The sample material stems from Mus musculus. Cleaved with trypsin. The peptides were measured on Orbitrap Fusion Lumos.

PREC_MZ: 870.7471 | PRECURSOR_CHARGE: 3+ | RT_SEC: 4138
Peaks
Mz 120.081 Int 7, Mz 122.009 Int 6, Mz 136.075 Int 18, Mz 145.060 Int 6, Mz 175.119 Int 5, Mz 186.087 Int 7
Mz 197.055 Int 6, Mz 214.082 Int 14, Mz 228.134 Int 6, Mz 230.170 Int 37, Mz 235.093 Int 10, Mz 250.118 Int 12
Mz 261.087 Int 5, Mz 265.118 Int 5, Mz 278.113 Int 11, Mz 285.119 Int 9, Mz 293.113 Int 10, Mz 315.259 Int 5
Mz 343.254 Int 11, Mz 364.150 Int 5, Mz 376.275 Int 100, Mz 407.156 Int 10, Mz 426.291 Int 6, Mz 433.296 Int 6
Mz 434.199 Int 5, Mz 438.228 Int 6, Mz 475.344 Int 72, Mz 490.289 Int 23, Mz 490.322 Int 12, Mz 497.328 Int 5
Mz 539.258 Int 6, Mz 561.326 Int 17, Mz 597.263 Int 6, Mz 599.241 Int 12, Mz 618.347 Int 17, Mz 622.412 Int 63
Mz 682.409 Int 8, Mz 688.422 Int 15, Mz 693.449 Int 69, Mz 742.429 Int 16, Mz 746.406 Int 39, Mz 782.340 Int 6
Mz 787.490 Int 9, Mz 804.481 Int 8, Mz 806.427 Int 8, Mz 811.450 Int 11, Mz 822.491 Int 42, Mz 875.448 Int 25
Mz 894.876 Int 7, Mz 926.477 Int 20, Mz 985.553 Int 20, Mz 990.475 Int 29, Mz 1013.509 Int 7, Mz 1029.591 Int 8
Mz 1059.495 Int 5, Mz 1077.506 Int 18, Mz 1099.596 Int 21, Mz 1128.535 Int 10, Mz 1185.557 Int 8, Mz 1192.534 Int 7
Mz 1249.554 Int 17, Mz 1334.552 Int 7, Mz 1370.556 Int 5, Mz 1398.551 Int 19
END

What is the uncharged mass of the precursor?
Mass (neutral) 2609.219 Da, computed as (m/z − 1.00728) × 3.

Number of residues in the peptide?
Its length is 19 residues.

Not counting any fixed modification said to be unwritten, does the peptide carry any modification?
Yes, it bears a TMT 6/10/11-plex tag on the N-terminus, oxidation on M2, deamidation on N9, methylthio (MMTS) blocking on C11 and a TMT 6/10/11-plex tag on K19.

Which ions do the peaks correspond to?
376.28: y1 +K[TMT6plex], 475.34: y2 +V, 622.41: y3 +F, 693.45: y4 +A, 822.49: y5 +E, 985.55: y6 +Y, 1099.60: y7 +N, 343.25: b1 +[TMT6plex]-L, 490.29: b2 +M[Oxidation], 561.33: b3 +A, 618.35: b4 +G, 746.41: b5 +Q, 875.45: b6 +E, 990.48: b7 +D, 1077.51: b8 +S, 1192.53: b9 +N[Deamidated], 1249.55: b10 +G, 1398.55: b11 +C[Methylthio], 804.48: y5-H2O, 426.29: b2-CH4SO, 497.33: b3-CH4SO, 682.41: b5-CH4SO, 811.45: b6-CH4SO, 926.48: b7-CH4SO, 1013.51: b8-CH4SO, 1059.50: b8-H2O, 1128.54: b9-CH4SO, 1185.56: b10-CH4SO, 1334.55: b11-CH4SO, 315.26: a1, 1370.56: a11, 186.09: int. GQ, 228.13: int. IN, 250.12: int. NY-CO, 265.12: int. YE-CO, 278.11: int. NY, 293.11: int. YE, 364.15: int. YEA, 407.16: int. NYE, 120.08: immonium F, 136.08: immonium Y, 230.17: intact tag

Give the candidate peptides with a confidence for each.
[TMT6plex]-LM[Oxidation]AGQEDSN[Deamidated]GC[Methylthio]INYEAFVK[TMT6plex] - 99%

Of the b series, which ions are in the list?
b1, b2, b3, b4, b5, b6, b7, b8, b9, b10 and b11.

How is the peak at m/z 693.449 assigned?
The ion observed at m/z 693.449 is y4. It represents the last 4 residues (AFVK), charge 1+.

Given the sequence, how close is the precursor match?
The m/z calculates to 870.7479, so the error is -0.9 ppm.